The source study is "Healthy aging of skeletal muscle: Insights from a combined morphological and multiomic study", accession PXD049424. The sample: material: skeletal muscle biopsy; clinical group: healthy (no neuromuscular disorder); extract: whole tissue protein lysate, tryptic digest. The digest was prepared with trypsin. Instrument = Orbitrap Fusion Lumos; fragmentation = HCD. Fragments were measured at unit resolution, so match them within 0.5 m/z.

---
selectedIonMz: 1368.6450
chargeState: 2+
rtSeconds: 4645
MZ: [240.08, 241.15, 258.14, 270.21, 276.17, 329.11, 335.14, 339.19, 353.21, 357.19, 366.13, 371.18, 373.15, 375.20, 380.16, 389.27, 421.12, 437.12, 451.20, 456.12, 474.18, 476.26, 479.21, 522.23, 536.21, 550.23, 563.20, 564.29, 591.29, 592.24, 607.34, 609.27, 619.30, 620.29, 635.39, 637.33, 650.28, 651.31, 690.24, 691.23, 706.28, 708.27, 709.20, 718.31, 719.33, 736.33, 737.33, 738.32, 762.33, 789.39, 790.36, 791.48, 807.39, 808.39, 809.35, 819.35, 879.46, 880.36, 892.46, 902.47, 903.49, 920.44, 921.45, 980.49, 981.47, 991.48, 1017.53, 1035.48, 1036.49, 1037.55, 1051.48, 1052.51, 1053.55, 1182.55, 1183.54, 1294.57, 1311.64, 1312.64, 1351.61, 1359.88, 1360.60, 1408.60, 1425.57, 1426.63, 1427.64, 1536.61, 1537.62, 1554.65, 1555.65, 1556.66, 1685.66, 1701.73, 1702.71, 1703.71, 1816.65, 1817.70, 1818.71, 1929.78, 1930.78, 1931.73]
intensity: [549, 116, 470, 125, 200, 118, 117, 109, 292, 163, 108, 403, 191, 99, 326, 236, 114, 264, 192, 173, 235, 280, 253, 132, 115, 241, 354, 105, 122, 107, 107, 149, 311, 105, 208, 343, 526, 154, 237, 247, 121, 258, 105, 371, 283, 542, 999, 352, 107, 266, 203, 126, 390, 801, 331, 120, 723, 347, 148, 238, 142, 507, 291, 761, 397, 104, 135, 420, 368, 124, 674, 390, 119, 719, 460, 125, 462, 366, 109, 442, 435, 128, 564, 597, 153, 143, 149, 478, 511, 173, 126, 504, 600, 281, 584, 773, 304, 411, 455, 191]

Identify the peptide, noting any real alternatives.
1. EKLCYVALDFENEMATAASSSSLEK, probability 0.99

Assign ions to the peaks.
276.17 is y2 | 389.27 is y3 | 476.26 is y4 | 563.20 is y5 | 650.28 is y6 | 737.33 is y7 | 808.39 is y8 | 879.46 is y9 | 980.49 is y10 | 1051.48 is y11 | 1425.57 is y14 | 1554.65 is y15 | 1701.73 is y16 | 1816.65 is y17 | 1929.78 is y18 | 258.14 is b2 | 371.18 is b3 | 474.18 is b4 | 637.33 is b5 | 736.33 is b6 | 807.39 is b7 | 920.44 is b8 | 1035.48 is b9 | 1685.66 is b14 | 240.08 is b2-H2O | 353.21 is b3-H2O | 456.12 is b4-H2O | 619.30 is b5-H2O | 718.31 is b6-H2O | 789.39 is b7-H2O | 902.47 is b8-H2O | 1017.53 is b9-H2O | 609.27 is a5 | 708.27 is a6 | 892.46 is a8 | 1182.55 is y12 or b10 | 1294.57 is b11-NH3 or y13-NH3 | 1311.64 is b11 or y13 | 1408.60 is b12-NH3 or y14-NH3 | 1536.61 is y15-H2O or b13-H2O | 1537.62 is b13-NH3 or y15-NH3 | 1359.88 is prec-H2O++ | 1360.60 is prec-NH3++ | 564.29 is y5 M+1 | 651.31 is y6 M+1 | 738.32 is y7 M+1 | 809.35 is y8 M+1 | 880.36 is y9 M+1 | 921.45 is b8 M+1 | 981.47 is y10 M+1 | 1052.51 is y11 M+1 | 1426.63 is y14 M+1 | 1555.65 is y15 M+1 | 1702.71 is y16 M+1 | 1817.70 is y17 M+1 | 1930.78 is y18 M+1